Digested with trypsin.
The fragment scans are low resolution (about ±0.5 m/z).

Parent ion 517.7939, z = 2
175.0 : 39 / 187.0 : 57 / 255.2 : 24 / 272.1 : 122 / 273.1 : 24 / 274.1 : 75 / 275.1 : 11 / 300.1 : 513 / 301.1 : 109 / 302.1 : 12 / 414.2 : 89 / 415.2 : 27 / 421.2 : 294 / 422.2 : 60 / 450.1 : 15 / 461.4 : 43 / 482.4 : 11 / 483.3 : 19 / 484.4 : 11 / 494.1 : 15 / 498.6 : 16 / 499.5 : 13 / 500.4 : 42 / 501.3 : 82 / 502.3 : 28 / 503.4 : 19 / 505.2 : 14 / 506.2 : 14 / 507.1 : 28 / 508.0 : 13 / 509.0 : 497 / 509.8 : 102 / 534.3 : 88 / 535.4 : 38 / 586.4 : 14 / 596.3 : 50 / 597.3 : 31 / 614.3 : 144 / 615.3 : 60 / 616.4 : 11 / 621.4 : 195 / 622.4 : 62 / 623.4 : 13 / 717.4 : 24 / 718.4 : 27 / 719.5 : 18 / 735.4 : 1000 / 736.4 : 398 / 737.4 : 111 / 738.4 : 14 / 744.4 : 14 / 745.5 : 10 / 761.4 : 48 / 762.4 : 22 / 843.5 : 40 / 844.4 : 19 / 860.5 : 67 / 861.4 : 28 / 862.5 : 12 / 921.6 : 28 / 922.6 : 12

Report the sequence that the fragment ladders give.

The precursor m/z of 517.7939 at charge 2+ translates to a neutral mass of 1033.573 Da.

y ions: C-terminus first, starting mass water plus a proton (19.018):
y1 175.0: +156.0 = R
y2 274.1: +99.1 = V
y3 421.2: +147.1 = F
y4 534.3: +113.1 = L/I
y5 621.4: +87.1 = S
y6 735.4: +114.0 = N
y7 921.6: +186.2 = W
How far from the last y ion to MH+? 113.0 = L/I

The b series is read from the N-terminus and starts from a proton (1.007):
b2 300.1: +299.1 = a gap that may be L/I + W (this step gives no order)
b3 414.2: +114.1 = N
b4 501.3: +87.1 = S
b5 614.3: +113.0 = L/I
b6 761.4: +147.1 = F
b7 860.5: +99.1 = V
From the final b ion to the full peptide (MH+, water subtracted): 156.1 = R

LWNSLFVR, calculated mass 1033.571 Da, is the peptide that was matched. Note that the steps do not separate L from I.

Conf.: near certain, 99%
Labelled peaks: y1 175.0, a2 272.1, y2 274.1, b2 300.1, b3 414.2, b3 M+1 415.2, y3 421.2, y3 M+1 422.2, y7++ 461.4, b4 501.3, b4 M+1 502.3, p-H2O++ 509.0, y4 534.3, y4 M+1 535.4, b5-H2O 596.3, b5 614.3, b5 M+1 615.3, y5 621.4, y5 M+1 622.4, y6-H2O 717.4, y6-NH3 718.4, y6 735.4, y6 M+1 736.4, b6 761.4, b6 M+1 762.4, b7-NH3 843.5, b7-NH3 M+1 844.4, b7 860.5, b7 M+1 861.4, y7 921.6, y7 M+1 922.6